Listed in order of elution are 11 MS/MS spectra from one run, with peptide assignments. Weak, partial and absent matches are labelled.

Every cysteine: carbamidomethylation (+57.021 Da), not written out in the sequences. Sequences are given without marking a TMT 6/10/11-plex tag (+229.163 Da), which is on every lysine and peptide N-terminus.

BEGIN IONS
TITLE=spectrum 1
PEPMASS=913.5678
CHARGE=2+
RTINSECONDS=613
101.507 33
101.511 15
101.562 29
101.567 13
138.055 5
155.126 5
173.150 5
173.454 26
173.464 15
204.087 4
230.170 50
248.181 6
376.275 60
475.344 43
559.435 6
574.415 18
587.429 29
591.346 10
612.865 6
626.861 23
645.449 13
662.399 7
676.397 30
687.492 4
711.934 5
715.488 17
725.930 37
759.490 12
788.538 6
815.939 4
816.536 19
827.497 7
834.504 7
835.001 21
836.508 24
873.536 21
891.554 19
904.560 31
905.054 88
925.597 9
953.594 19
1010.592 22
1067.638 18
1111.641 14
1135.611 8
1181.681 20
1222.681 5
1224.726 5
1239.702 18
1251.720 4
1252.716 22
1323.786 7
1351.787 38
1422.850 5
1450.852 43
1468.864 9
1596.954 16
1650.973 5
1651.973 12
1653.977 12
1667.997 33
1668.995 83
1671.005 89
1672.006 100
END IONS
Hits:
#1 KQTHNNAVVK	near certain
Modified residues: only the fixed ones
Calculated mass: 1825.1143 Da
Backbone bonds with an ion: 9 of 9
Organism: Homo sapiens
Stretches of unproven order: none
Fragment ions:
mz,ion
376.28,y1+
475.34,y2+
574.42,y3+
645.45,y4+
759.49,y5+
873.54,y6+
1010.59,y7+
1111.64,y8+
1239.70,y9+
587.43,b1+
715.49,b2+
816.54,b3+
953.59,b4+
1067.64,b5+
1181.68,b6+
591.35,b6++
1252.72,b7+
626.86,b7++
1351.79,b8+
676.40,b8++
1450.85,b9+
725.93,b9++
1222.68,y9-NH3+
559.44,a1+
687.49,a2+
788.54,a3+
925.60,a4+
1224.73,a7+
1323.79,a8+
1422.85,a9+
904.56,precursor-H2O++
905.05,precursor-NH3++
230.17,cleaved tag

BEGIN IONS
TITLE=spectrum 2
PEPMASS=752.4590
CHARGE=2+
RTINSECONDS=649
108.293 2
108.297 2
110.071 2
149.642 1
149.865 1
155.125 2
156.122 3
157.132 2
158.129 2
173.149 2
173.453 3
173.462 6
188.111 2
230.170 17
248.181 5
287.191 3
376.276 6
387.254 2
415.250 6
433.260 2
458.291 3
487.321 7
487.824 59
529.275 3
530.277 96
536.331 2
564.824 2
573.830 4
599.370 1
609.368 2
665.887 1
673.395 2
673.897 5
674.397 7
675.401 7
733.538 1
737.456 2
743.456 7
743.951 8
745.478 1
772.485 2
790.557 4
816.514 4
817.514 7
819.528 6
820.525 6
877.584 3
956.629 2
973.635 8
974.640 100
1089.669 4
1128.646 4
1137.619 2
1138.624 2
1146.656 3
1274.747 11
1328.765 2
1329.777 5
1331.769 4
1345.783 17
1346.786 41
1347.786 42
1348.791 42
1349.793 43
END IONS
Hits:
#1 GQDPSGKK	near certain
Modified residues: only the fixed ones
Calculated mass: 1502.9025 Da
Backbone bonds with an ion: 7 of 7
Organism: Homo sapiens
Stretches of unproven order: none
Fragment ions:
mz,ion
376.28,y1+
733.54,y2+
790.56,y3+
877.58,y4+
974.64,y5+
487.82,y5++
1089.67,y6+
609.37,y7++
287.19,b1+
415.25,b2+
530.28,b3+
1128.65,b7+
564.82,b7++
956.63,y5-H2O+
536.33,y6-H2O++
387.25,a2+
743.46,precursor-H2O++
743.95,precursor-NH3++
599.37,int. PSGK
230.17,cleaved tag

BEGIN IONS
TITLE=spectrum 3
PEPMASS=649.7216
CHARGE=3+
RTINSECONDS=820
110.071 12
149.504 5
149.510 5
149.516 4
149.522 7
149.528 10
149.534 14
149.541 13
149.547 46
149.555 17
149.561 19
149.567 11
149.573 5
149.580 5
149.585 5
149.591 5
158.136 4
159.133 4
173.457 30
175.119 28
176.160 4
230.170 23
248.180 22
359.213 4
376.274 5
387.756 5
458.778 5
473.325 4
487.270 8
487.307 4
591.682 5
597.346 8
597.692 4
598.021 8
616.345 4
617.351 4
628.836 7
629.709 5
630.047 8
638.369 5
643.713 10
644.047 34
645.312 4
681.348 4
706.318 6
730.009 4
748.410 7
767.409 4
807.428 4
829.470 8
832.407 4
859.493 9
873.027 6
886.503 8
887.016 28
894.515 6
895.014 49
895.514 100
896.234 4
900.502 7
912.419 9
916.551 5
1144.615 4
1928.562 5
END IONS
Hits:
#1 EKAEQEKLER	very likely
Modified residues: only the fixed ones
Calculated mass: 1946.1405 Da
Backbone bonds with an ion: 5 of 9
Organism: Homo sapiens
Stretches of unproven order: A3-E4, Q5-E6, K7-E9
Fragment ions:
mz,ion
175.12,y1+
387.76,y4++
616.35,y8++
359.21,b1+
916.55,b4+
458.78,b4++
887.02,b9++
643.71,precursor-H2O+++
644.05,precursor-NH3+++
230.17,cleaved tag

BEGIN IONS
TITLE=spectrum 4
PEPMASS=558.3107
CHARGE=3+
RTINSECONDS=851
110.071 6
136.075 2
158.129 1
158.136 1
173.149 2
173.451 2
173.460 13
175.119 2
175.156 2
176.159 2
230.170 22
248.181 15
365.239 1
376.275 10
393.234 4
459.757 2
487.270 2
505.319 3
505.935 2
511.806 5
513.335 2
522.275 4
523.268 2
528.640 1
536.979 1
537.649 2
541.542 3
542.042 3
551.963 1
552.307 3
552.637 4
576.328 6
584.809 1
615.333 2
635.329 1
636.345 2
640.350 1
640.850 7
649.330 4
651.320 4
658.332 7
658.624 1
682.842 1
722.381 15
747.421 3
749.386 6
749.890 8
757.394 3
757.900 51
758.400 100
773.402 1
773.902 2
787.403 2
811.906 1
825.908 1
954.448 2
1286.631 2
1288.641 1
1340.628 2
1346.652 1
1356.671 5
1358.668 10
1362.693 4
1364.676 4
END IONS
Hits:
#1 YEECKEK	very likely
Modified residues: only the fixed ones
Calculated mass: 1671.9110 Da
Backbone bonds with an ion: 5 of 6
Stretches of unproven order: C4-K5
Fragment ions:
mz,ion
376.28,y1+
505.32,y2+
511.81,y4++
576.33,y5++
640.85,y6++
393.23,b1+
522.28,b2+
651.32,b3+
584.81,b5++
649.33,b6++
365.24,a1+
552.31,precursor-H2O+++
552.64,precursor-NH3+++
136.08,Y immonium
230.17,cleaved tag

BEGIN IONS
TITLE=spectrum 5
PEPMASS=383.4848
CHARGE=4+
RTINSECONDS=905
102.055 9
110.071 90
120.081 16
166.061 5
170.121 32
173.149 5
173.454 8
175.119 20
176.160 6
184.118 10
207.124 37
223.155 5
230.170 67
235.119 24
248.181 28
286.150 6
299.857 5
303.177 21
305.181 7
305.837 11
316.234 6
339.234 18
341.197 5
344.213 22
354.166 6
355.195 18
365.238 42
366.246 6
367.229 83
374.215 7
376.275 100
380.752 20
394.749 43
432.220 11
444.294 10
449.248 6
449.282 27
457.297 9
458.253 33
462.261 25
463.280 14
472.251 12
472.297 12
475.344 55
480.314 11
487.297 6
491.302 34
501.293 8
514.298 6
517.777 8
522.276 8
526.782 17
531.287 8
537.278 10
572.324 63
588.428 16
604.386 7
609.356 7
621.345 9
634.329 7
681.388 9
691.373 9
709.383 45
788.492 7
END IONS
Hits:
#1 NLDHPHIVK	near certain
Modified residues: only the fixed ones
Calculated mass: 1529.9084 Da
Backbone bonds with an ion: 7 of 8
Organism: Homo sapiens
Stretches of unproven order: P5-H6
Fragment ions:
mz,ion
376.28,y1+
475.34,y2+
588.43,y3+
344.21,b1+
457.30,b2+
572.32,b3+
709.38,b4+
355.20,b4++
472.25,b6++
691.37,b4-H2O+
681.39,a4+
110.07,H immonium
230.17,cleaved tag

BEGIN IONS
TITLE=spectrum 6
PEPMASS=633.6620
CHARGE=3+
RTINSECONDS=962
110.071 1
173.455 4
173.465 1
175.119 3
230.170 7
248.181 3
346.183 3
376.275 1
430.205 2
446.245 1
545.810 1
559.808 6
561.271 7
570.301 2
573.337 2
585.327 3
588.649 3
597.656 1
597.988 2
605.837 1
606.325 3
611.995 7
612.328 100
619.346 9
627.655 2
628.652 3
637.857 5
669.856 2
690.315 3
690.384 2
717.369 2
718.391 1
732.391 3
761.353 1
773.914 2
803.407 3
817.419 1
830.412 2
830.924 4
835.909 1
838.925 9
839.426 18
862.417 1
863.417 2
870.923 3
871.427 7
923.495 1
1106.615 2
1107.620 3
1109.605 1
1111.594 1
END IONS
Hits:
#1 SEDEAKFPTM(+15.99)NR	very likely
Modified residues: oxidation on M10
Calculated mass: 1897.9610 Da
Backbone bonds with an ion: 7 of 11
Organism: Homo sapiens
Stretches of unproven order: S1-E2, F7-T9, M10-N11
Fragment ions:
mz,ion
175.12,y1+
669.86,y9++
446.25,b2+
561.27,b3+
690.32,b4+
761.35,b5+
559.81,b6++
732.39,b9++
570.30,y5-CH4SO+
717.37,y6-CH4SO+
637.86,y9-CH4SO++
612.33,precursor-CH4SO+++
627.66,precursor-H2O+++
230.17,cleaved tag

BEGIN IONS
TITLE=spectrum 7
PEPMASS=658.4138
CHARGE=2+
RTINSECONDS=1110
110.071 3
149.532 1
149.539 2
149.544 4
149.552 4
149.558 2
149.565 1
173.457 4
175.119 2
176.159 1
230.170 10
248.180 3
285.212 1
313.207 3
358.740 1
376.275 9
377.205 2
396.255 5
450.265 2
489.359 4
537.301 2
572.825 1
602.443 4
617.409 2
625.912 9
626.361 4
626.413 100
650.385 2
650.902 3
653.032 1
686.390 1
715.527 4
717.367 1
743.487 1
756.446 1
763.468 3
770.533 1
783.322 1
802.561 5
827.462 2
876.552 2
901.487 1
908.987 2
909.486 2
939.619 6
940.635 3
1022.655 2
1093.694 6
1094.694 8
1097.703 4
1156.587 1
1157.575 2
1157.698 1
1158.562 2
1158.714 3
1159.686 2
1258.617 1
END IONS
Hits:
#1 M(+15.99)HSLLIK	very likely
Modified residues: oxidation on M1
Calculated mass: 1314.8099 Da
Backbone bonds with an ion: 6 of 6
Organism: Homo sapiens
Stretches of unproven order: none
Fragment ions:
mz,ion
376.28,y1+
489.36,y2+
602.44,y3+
715.53,y4+
802.56,y5+
939.62,y6+
377.21,b1+
827.46,b5+
450.27,b2-CH4SO+
537.30,b3-CH4SO+
650.39,b4-CH4SO+
763.47,b5-CH4SO+
876.55,b6-CH4SO+
626.41,precursor-CH4SO++
110.07,H immonium
230.17,cleaved tag

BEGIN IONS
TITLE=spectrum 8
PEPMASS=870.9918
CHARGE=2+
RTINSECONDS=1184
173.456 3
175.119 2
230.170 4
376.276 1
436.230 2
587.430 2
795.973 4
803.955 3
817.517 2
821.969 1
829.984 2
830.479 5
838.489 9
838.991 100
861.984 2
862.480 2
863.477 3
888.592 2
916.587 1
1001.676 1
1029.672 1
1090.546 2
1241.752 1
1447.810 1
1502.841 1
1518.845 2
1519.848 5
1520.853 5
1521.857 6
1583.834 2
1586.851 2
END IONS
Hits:
#1 KTEVLM(+15.99)ENFR	very likely
Modified residues: oxidation on M6
Calculated mass: 1739.9646 Da
Backbone bonds with an ion: 6 of 9
Organism: Homo sapiens
Stretches of unproven order: T2-E3, M6-E7, N8-F9
Fragment ions:
mz,ion
175.12,y1+
436.23,y3+
587.43,b1+
817.52,b3+
916.59,b4+
1029.67,b5+
1090.55,y9-CH4SO+
1241.75,b7-CH4SO+
888.59,a4+
1001.68,a5+
838.99,precursor-CH4SO++
861.98,precursor-H2O++
862.48,precursor-NH3++
230.17,cleaved tag

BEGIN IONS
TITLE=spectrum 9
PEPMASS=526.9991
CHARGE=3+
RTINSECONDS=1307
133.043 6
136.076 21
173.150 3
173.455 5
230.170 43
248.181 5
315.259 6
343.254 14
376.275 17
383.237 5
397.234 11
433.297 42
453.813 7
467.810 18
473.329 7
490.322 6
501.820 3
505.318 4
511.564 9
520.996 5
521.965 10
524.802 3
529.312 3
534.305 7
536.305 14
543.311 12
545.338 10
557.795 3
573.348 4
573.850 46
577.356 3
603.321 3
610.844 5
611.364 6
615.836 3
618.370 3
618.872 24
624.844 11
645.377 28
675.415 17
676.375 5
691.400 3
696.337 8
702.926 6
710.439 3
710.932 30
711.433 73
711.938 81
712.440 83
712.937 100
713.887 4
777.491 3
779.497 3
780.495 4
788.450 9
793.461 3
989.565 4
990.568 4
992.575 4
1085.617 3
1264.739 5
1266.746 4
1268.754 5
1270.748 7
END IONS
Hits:
#1 LFSKPDGK	near certain
Modified residues: only the fixed ones
Calculated mass: 1577.9750 Da
Backbone bonds with an ion: 6 of 7
Organism: Homo sapiens
Stretches of unproven order: P5-D6
Fragment ions:
mz,ion
376.28,y1+
433.30,y2+
645.38,y4+
501.82,y5++
545.34,y6++
618.87,y7++
343.25,b1+
490.32,b2+
577.36,b3+
467.81,b4++
573.85,b6++
315.26,a1+
521.00,precursor-H2O+++
230.17,cleaved tag

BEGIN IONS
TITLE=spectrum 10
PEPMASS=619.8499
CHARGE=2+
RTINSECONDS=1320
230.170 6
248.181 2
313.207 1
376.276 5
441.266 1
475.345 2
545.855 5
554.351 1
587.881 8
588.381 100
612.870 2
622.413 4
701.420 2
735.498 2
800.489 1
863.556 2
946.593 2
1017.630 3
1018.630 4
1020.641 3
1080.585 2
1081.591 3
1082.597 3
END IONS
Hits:
#1 ASSMWAK	toss-up
Fragment ions:
mz,ion
376.28,y1+
230.17,cleaved tag

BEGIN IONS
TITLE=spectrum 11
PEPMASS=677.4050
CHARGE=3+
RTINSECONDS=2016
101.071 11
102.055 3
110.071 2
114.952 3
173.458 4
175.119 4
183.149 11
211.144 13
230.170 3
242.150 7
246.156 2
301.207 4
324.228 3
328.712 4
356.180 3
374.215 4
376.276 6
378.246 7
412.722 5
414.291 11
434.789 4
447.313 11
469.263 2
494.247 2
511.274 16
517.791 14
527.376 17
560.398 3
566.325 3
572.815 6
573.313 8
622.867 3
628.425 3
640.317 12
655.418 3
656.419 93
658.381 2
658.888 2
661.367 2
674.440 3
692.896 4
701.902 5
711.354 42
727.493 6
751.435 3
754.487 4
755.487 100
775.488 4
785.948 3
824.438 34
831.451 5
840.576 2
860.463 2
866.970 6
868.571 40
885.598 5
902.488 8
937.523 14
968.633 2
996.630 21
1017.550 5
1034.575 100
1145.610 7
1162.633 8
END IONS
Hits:
#1 ALIEVLQPLIAEHQAR	near certain
Modified residues: only the fixed ones
Calculated mass: 2029.1887 Da
Backbone bonds with an ion: 15 of 15
Organism: Homo sapiens
Stretches of unproven order: none
Fragment ions:
mz,ion
175.12,y1+
246.16,y2+
374.22,y3+
511.27,y4+
640.32,y5+
711.35,y6+
356.18,y6++
824.44,y7+
412.72,y7++
937.52,y8+
469.26,y8++
1034.58,y9+
517.79,y9++
1162.63,y10+
301.21,b1+
414.29,b2+
527.38,b3+
656.42,b4+
755.49,b5+
868.57,b6+
996.63,b7+
494.25,y4-NH3+
1017.55,y9-NH3+
1145.61,y10-NH3+
572.82,y10-H2O++
573.31,y10-NH3++
628.43,a4+
727.49,a5+
840.58,a6+
968.63,a7+
183.15,int. PL-CO
211.14,int. PL
242.15,int. LQ
324.23,int. PLI
661.37,int. PLIAEH
101.07,Q immonium
102.06,E immonium
110.07,H immonium
230.17,cleaved tag

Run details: The biological source of the sample is Homo sapiens. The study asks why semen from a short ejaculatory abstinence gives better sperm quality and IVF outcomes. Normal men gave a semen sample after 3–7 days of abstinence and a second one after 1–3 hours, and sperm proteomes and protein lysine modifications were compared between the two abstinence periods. Sample conditions: material: sperm from semen; clinical group: normal. Proteins were cut into peptides with trypsin. For these measurements the instrument was Orbitrap Fusion and fragmentation was done by HCD.